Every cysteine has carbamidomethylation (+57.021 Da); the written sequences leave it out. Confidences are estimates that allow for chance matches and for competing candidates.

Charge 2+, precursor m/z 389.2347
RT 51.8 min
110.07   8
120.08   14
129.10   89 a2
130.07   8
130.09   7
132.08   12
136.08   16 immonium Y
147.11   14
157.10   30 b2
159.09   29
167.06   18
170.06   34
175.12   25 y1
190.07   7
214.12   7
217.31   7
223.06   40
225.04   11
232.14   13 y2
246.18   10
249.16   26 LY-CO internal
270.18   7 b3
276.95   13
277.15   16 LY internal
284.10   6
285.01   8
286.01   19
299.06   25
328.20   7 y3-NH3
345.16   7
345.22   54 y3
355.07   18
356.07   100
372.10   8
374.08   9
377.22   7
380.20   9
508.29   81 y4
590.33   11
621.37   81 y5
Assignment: GVLYLGR
Posterior probability: 99%
Modified residues: none
Formula: C36H60N10O9
Intensity explained: 49%
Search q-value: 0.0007
Taxon: Phaffia rhodozyma
Order taken from the database: G1-V2

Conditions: The origin of the sample is Phaffia rhodozyma. Sample details: strain: CBS 6938; genotype: wild type; material: cells; time: 12 h culture; extract: K-ε-GG ubiquitin remnant peptide enrichment. Proteins were cut into peptides with trypsin. MS instrument: Q Exactive HF-X | fragmentation: HCD.